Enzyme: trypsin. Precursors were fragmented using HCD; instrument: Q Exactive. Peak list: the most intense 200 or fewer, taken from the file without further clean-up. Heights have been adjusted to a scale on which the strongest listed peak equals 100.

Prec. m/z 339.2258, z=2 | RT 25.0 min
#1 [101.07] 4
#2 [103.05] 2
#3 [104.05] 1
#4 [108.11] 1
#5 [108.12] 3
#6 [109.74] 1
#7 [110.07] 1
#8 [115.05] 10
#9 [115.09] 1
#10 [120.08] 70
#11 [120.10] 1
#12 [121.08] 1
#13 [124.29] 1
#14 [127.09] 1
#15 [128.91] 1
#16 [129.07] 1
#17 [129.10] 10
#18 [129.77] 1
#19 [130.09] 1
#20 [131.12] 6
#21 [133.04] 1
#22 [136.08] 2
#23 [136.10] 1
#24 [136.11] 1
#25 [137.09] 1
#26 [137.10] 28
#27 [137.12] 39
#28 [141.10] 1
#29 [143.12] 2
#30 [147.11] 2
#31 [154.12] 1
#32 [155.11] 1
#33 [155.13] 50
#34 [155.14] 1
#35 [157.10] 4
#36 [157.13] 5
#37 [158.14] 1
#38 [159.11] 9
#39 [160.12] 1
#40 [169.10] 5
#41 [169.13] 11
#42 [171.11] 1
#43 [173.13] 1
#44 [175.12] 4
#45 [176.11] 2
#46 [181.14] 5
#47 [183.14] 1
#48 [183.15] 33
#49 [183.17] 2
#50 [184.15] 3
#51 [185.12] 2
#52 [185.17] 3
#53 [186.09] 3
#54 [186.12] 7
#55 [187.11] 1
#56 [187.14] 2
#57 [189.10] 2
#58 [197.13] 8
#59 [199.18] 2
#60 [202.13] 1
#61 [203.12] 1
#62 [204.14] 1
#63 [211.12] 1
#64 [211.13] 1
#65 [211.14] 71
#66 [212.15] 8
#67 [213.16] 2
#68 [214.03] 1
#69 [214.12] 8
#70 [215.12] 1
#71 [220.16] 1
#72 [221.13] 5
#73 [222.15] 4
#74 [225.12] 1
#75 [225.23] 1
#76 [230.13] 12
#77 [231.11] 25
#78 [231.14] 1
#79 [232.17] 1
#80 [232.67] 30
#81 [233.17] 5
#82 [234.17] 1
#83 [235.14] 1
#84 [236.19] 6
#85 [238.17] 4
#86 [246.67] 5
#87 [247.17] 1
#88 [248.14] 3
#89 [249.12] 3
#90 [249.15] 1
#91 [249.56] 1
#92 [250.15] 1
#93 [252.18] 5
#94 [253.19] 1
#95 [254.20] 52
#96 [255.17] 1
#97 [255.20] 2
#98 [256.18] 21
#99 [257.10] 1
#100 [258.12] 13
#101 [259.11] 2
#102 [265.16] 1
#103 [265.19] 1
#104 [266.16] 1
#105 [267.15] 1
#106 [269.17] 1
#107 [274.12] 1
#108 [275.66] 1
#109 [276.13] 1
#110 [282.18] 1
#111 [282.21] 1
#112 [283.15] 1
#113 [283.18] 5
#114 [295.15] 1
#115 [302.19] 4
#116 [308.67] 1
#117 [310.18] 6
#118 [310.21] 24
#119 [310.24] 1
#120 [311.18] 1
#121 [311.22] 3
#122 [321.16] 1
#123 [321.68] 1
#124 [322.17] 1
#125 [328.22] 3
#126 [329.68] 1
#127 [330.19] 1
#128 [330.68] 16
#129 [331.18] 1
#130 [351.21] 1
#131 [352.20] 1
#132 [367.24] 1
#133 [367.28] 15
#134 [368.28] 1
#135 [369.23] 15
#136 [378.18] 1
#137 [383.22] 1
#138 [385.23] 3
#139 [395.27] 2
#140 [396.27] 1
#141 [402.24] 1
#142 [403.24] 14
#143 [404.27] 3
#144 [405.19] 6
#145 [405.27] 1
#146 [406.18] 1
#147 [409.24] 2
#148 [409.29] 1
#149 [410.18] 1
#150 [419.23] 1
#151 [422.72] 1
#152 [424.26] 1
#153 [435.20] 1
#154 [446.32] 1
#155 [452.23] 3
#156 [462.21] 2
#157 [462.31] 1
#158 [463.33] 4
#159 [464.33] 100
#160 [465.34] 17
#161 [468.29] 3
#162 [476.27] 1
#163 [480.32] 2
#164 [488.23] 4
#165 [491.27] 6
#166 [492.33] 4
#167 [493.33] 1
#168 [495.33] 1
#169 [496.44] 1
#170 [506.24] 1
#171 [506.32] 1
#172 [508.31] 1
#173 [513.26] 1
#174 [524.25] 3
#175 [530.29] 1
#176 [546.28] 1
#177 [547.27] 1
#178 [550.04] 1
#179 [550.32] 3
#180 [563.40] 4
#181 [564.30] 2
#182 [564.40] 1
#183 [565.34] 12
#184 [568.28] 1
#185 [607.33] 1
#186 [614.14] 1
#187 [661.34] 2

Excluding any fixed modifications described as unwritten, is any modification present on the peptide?
Yes, record a heavy SILAC label on K7.

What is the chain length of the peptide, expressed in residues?
Residues: 7.

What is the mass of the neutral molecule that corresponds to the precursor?
676.437 Da. Working: subtract the proton mass 1.00728 from the m/z, then multiply by 2.

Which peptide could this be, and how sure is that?
GGVPLVK[+8.0142], 98%

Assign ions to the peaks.
- b2, 115.05
- y1-H2O, 137.12
- y1, 155.13
- a3, 186.12
- b3, 214.12
- b3 isotope, 215.12
- y4++, 232.67
- y4++ isotope, 233.17
- y2-H2O, 236.19
- y2, 254.20
- y2 isotope, 255.20
- a4, 283.18
- int(VPL), 310.21
- b4, 311.18
- int(VPL) isotope, 311.22
- int(GVPL), 367.24
- y3, 367.28
- y3 isotope, 368.28
- b5, 424.26
- y4-H2O, 446.32
- y4, 464.33
- y4 isotope, 465.34
- y5, 563.40
- y5 isotope, 564.40

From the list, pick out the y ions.
y1, y2, y3, y4 and y5.

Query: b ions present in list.
b2, b3, b4 and b5.

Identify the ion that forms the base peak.
You are looking at y4 at m/z 464.33, which corresponds to the last 4 residues (PLVK), charge 1+.